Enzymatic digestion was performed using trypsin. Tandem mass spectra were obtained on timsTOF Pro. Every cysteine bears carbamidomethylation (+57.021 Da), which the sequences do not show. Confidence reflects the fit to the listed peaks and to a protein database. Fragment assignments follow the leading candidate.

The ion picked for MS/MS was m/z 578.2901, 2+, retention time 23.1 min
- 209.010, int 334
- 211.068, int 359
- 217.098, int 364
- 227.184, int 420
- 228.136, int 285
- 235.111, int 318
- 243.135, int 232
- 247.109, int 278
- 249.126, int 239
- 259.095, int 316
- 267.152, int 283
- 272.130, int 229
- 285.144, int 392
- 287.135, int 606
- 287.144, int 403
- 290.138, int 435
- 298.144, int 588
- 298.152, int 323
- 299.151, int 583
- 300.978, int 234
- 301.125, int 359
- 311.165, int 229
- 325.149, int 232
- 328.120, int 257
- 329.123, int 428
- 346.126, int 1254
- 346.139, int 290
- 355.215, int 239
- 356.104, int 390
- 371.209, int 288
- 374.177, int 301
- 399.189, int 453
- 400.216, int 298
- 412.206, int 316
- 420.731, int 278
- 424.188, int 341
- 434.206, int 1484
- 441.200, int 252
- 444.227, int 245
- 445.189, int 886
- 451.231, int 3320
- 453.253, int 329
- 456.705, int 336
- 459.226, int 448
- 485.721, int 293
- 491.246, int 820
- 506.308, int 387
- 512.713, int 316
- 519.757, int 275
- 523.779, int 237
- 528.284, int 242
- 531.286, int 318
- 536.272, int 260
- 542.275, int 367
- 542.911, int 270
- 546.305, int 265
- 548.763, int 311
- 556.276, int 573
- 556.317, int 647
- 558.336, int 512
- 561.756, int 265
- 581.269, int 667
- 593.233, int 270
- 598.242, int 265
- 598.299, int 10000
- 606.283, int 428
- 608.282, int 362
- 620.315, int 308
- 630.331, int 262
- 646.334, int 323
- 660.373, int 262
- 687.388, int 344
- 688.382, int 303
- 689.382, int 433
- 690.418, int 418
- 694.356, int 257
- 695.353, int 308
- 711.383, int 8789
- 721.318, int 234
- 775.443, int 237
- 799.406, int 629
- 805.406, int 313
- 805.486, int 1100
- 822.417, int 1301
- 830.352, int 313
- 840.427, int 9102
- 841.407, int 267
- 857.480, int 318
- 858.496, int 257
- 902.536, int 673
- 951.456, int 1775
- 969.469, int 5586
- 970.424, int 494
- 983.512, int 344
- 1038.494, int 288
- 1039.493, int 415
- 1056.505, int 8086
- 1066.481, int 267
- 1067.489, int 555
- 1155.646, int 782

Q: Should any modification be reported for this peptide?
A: No modification to report.

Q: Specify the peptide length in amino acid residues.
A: A total of 9 residues.

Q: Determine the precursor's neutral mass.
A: Applying (m/z − 1.00728) × 2 yields 1154.566 Da.

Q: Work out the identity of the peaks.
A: 243.135: internal EI, 259.095: internal EE, 287.135: y2-NH3, 298.144: b3-H2O, 346.126: internal SEE, 412.206: y6-NH3++, 424.188: internal FFE, 434.206: y3-NH3, 445.189: b4, 451.231: y3, 581.269: y4-NH3, 598.299: y4, 694.356: y5-NH3, 711.383: y5, 822.417: y6-H2O, 840.427: y6, 951.456: y7-H2O, 969.469: y7, 1038.494: y8-H2O, 1056.505: y8

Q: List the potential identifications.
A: {"VSEEIFFER": "firm, 99%"}

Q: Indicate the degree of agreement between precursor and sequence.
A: The calculated m/z is 578.2877, so the error is +4.2 ppm.

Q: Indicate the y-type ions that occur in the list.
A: y3, y4, y5, y6, y7 and y8.

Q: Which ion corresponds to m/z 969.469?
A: That peak, m/z 969.469, is y7: the last 7 residues (EEIFFER), charge 1+.